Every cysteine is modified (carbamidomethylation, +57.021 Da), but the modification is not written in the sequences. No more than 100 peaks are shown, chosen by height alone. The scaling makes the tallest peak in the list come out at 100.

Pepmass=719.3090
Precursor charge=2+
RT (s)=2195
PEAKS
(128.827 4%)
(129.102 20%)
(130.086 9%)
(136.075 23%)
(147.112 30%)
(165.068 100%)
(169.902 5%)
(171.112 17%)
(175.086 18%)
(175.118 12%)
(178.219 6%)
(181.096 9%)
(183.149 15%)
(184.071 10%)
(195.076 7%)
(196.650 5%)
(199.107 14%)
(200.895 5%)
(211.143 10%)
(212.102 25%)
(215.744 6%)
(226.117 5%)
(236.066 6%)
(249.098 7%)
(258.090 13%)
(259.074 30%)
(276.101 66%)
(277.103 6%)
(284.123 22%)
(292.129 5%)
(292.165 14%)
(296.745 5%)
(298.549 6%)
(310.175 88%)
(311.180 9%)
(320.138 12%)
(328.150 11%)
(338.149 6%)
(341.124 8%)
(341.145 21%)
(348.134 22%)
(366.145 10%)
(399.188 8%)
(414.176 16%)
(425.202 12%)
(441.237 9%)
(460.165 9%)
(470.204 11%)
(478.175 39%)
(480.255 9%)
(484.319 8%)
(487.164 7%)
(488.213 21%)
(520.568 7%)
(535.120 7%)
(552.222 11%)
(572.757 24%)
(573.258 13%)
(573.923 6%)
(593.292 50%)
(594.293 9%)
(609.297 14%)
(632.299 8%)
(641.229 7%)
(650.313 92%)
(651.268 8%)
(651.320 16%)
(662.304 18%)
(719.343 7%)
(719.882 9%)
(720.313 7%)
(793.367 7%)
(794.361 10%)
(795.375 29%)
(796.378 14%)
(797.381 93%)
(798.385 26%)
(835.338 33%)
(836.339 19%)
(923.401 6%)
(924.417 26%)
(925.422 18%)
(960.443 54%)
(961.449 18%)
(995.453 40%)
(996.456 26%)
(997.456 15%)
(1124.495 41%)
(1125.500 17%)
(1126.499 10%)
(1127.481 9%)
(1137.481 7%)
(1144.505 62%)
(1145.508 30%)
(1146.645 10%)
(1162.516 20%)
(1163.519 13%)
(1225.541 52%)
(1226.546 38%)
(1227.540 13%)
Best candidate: M(ox)QW(ox)YFGPADYK
Est. probability: 0.90
Other contenders: none in contention
PTMs: oxidation on M1 and oxidation on W3 | Chemical formula: C68H88N14O19S | Calculated monoisotopic mass: 1436.6071 Da | Precursor mass error: -2.5 ppm | Cleavages seen: 8 of 10 | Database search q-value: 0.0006 | Organism: Flavobacterium johnsoniae | Neutral mass: 1436.603 Da | Residues the ladder does not order: M1-Q2, P7-A8
Peak identities: 797.381 -> y7 | 650.313 -> y6 | 310.175 -> y2 | 276.101 -> b2 | 1144.505 -> y9-H2O | 960.443 -> y8 | 593.292 -> y5 | 478.175 -> b3 | 1145.508 -> y9-H2O iso1 | 147.112 -> y1 | 259.074 -> b2-NH3 | 798.385 -> y7 iso1 | 212.102 -> b2-CH4SO | 572.757 -> y9-H2O++ | 136.075 -> immonium Y | 284.123 -> int PAD | 341.145 -> int GPAD | 129.102 -> y1-H2O | 1162.516 -> y9 | 961.449 -> y8 iso1 | 651.320 -> y6 iso1 | 414.176 -> b3-CH4SO | 292.165 -> y2-H2O | 258.090 -> b2-H2O | 573.258 -> y9-H2O++ iso1 | 1163.519 -> y9 iso1 | 425.202 -> y3 | 366.145 -> int W(ox)Y | 311.180 -> y2 iso1 | 130.086 -> y1-NH3 | 460.165 -> b3-H2O | 594.293 -> y5 iso1 | 632.299 -> y6-H2O | 338.149 -> int W(ox)Y-CO | 277.103 -> b2 iso1 | 226.117 -> int GPA

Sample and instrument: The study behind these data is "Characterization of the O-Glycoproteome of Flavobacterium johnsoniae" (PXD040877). The material is from Flavobacterium johnsoniae UW101. The sample: strain: UW101; extract: SDS-PAGE gel bands, trypsin digest. Enzyme: trypsin. Instrument used: Orbitrap Fusion Lumos.